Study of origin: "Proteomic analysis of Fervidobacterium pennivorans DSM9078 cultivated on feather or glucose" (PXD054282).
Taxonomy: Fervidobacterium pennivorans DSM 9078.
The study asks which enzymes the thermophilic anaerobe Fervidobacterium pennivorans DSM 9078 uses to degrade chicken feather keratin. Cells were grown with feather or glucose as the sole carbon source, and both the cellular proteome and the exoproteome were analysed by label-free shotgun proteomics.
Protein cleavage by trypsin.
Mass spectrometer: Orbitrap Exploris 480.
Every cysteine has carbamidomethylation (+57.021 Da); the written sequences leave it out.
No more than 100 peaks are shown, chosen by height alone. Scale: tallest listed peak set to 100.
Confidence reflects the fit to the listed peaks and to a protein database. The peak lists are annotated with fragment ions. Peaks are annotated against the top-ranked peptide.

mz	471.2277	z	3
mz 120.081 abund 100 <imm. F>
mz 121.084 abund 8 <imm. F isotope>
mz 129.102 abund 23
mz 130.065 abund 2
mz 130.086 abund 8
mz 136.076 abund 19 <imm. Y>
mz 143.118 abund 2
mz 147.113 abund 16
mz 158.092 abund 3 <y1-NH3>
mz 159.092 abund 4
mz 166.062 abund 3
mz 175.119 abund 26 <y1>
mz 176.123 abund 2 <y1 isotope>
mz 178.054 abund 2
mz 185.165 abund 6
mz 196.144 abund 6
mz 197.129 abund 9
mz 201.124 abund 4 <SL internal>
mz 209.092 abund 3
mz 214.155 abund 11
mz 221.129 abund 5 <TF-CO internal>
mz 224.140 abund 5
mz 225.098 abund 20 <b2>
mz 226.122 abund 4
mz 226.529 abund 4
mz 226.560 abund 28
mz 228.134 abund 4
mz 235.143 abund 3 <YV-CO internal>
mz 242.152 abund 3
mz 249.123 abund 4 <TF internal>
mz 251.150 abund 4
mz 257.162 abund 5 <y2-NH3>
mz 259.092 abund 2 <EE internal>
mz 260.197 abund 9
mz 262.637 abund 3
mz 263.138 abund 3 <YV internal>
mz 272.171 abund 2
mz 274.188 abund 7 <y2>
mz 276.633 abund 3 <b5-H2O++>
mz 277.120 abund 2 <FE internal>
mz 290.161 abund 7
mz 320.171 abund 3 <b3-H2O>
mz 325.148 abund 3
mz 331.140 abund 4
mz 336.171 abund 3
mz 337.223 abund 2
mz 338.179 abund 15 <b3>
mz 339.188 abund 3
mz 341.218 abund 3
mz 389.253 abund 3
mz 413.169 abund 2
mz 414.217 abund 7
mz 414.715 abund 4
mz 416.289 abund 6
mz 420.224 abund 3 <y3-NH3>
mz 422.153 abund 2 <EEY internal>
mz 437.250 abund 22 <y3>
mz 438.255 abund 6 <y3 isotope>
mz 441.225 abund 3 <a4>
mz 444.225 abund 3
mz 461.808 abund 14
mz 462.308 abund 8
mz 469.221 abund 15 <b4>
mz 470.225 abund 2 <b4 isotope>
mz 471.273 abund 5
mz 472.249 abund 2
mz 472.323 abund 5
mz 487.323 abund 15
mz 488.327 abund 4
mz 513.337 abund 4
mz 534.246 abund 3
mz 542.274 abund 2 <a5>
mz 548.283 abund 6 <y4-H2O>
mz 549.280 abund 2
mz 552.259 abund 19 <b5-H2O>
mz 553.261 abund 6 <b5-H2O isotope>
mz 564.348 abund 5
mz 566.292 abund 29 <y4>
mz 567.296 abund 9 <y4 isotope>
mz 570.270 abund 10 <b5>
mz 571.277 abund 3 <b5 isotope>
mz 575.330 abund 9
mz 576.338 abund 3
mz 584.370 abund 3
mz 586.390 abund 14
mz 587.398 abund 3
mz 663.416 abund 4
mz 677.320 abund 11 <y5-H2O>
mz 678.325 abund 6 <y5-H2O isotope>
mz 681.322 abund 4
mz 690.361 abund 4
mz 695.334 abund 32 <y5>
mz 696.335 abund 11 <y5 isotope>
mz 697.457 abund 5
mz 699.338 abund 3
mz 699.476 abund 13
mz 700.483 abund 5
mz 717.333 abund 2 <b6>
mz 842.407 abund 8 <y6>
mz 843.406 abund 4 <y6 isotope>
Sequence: HSLMTFEEYVR
Assignment confidence: very strong
Elemental formula: C63H94N16O19S | Matched intensity: 56% | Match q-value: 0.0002 | From protein: HD superfamily phosphohydrolase (Ferpe_1463, H9UDD9) | Organism: Fervidobacterium pennivorans | Observed mass: 1410.661 Da | Order not shown by the fragments: H1-S2